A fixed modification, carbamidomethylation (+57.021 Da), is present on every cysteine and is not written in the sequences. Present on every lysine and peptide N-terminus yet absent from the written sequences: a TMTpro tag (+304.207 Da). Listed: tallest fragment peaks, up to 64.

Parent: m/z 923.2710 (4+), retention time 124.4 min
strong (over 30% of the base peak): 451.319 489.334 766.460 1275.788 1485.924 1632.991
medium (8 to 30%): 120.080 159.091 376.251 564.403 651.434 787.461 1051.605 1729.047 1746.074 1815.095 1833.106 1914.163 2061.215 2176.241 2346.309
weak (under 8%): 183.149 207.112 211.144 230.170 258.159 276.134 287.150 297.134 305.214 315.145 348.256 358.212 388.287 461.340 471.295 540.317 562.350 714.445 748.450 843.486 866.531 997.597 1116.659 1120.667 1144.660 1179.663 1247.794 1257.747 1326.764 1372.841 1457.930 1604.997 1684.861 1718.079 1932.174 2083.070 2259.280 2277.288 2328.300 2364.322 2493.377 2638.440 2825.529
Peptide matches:
* AIPQEKPIFLSVEDTSFQWVDSLK (0.99)
PTMs: only the fixed ones; Error: +0.3 ppm; Intensity explained: 92%; Bond coverage: 22 of 23; Organism: Mus musculus
Ion assignments: 451.319 -> y1, 564.403 -> y2, 651.434 -> y3, 766.460 -> y4, 1051.605 -> y6, 1179.663 -> y7, 376.251 -> b1, 489.334 -> b2, 714.445 -> b4, 843.486 -> b5, 1275.788 -> b6, 1372.841 -> b7, 1485.924 -> b8, 1632.991 -> b9, 1746.074 -> b10, 1833.106 -> b11, 1932.174 -> b12, 2061.215 -> b13, 2176.241 -> b14, 2277.288 -> b15, 2364.322 -> b16, 2825.529 -> b19, 748.450 -> y4-18, 1729.047 -> b10-17, 1815.095 -> b11-18, 1914.163 -> b12-18, 2259.280 -> b15-18, 2346.309 -> b16-18, 2493.377 -> b17-18, 348.256 -> a1, 461.340 -> a2, 1247.794 -> a6, 1457.930 -> a8, 1604.997 -> a9, 1718.079 -> a10, 183.149 -> int. IP-28, 211.144 -> int. IP, 276.134 -> int. FQ, 287.150 -> int. QW-28, 315.145 -> int. QW, 358.212 -> int. PIF, 471.295 -> int. PIFL, 562.350 -> int. EK, 787.461 -> int. PQEK, 997.597 -> int. PQEKPI, 120.080 -> immonium F, 159.091 -> immonium W, 305.214 -> intact tag

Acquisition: The biological material was derived from Mus musculus. Sample details: material: chondrocytes; extract: total protein (unenriched); fraction: 11. Proteins were cut into peptides with trypsin. Acquired on Orbitrap Fusion Lumos.